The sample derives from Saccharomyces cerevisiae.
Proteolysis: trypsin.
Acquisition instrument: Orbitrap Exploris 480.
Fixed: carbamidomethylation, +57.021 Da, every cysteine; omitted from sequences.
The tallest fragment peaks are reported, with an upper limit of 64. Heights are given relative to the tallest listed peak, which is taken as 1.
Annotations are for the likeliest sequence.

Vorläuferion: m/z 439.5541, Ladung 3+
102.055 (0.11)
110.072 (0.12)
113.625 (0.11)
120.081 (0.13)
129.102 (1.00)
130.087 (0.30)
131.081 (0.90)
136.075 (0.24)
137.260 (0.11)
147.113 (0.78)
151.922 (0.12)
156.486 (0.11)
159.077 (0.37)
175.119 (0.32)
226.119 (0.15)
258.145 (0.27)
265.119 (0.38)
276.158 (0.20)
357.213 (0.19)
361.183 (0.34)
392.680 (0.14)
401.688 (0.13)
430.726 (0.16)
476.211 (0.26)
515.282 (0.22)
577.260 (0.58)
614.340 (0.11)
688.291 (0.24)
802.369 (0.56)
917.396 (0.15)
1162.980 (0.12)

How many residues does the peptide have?
12 amino acid residues.

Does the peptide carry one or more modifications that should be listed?
No modification to report.

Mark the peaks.
a2 131.08; b2 159.08; y1 175.12; internal PQ 226.12; b5^2+ 258.15; internal LKD 357.21; y3 361.18; y7-18^2+ 392.68; y7^2+ 401.69; y4 476.21; b5 515.28; y5 577.26; y6-17 688.29; y7 802.37; y8 917.40

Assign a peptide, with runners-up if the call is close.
{"SALKDPQTDADR": 0.99}

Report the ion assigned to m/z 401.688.
At m/z 401.688: y7^2+, corresponding to the last 7 residues (PQTDADR), charge 2+.